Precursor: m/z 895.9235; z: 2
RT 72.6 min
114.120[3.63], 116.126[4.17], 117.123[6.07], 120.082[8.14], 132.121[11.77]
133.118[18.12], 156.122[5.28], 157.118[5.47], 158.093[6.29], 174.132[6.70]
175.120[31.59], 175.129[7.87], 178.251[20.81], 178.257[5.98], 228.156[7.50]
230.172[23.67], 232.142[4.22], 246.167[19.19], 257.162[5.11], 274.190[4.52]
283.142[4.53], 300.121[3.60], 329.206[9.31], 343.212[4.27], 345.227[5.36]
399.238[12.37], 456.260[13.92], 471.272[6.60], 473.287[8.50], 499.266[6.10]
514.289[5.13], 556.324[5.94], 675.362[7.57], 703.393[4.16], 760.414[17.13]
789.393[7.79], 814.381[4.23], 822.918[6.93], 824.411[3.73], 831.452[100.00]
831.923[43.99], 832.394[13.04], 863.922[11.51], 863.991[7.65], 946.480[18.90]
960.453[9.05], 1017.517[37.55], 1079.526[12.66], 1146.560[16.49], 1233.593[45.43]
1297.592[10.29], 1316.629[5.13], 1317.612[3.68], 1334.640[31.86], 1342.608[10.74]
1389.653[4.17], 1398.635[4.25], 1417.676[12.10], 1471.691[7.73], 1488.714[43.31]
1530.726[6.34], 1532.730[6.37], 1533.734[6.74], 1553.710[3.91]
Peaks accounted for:
y1 +R	175.12
y2 +V	274.19
y3 +A	345.23
y4 +Q	473.29
y7 +GFM[Oxidation]	824.41
y12	1297.59
y13 +T	1398.64
y1-NH3	158.09
y2-NH3	257.16
y4-NH3	456.26
y5-CH4SO	556.32
y6-CH4SO	703.39
y7-CH4SO	760.41
y8-CH4SO	831.45
y9-CH4SO	946.48
y10-CH4SO	1017.52
y11-CH4SO	1146.56
y12-CH4SO	1233.59
y13-CH4SO	1334.64
precursor-CH4SO 2+	863.92
imm. F	120.08
cleaved tag	230.17
What it could be:
  [TMT6plex]-M[Dioxidation]TSEADAGFM[Oxidation]QAVR (40%)

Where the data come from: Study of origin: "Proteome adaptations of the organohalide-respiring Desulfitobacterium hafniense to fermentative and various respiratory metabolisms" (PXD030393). The sample comes from Desulfitobacterium hafniense DCB-2. Sample details: strain: DCB-2; material: cells; extract: OFF-Gel peptide fraction; fraction: 01. The digest was prepared with trypsin. MS instrument: Orbitrap Fusion Lumos | fragmentation: HCD.